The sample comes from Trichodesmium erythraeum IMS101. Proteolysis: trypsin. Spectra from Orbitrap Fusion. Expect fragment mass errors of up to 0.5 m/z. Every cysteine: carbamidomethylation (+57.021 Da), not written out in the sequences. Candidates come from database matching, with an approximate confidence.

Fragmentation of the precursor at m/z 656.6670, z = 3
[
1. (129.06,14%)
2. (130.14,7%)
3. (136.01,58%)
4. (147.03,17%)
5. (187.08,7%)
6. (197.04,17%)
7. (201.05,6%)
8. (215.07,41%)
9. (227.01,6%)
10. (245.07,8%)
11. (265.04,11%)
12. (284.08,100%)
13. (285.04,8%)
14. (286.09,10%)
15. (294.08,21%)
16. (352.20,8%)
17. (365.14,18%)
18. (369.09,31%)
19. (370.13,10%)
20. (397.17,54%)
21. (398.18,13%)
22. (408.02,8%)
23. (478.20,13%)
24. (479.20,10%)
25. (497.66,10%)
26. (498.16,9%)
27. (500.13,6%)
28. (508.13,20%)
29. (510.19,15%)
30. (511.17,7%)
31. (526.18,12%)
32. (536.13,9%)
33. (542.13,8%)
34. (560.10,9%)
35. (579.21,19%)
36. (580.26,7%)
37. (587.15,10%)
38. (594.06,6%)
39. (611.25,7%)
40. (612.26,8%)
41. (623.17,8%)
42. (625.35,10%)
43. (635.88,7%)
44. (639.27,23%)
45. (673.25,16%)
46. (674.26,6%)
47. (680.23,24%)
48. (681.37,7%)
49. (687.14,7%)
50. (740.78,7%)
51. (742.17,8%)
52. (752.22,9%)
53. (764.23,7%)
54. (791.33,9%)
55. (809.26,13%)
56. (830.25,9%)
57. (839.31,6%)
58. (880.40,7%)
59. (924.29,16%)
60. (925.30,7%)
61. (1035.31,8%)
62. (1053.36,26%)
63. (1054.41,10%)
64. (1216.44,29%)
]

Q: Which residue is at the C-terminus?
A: Lysine, symbol K.

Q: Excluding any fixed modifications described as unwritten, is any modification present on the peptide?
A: Modifications to report: none.

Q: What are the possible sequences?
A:
1. EIPADIIYEDETTLAFK (confidence 0.99)

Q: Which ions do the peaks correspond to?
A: 147.03: y1+ +K, 294.08: y2+ +F, 365.14: y3+ +A, 478.20: y4+ +L, 579.21: y5+ +T, 680.23: y6+ +T, 809.26: y7+ +E, 924.29: y8+ +D, 1053.36: y9+ +E, 1216.44: y10+ +Y, 526.18: b5+, 639.27: b6+ +I, 752.22: b7+ +I, 129.06: y1-H2O+, 791.33: y7-H2O+, 1035.31: y9-H2O+, 508.13: b5-H2O+, 635.88: b11-H2O++, 215.07: a2+, 498.16: a5+, 611.25: a6+, 136.01: imm(Y), 681.37: y6+ isotope, 925.30: y8+ isotope, 1054.41: y9+ isotope

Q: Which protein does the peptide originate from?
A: Histidine triad (HIT) protein (Tery_4764, Q10VK6), residues 15 to 31.

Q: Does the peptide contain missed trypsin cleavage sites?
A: No missed sites.

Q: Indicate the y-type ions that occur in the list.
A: y1, y2, y3, y4, y5, y6, y7, y8, y9 and y10.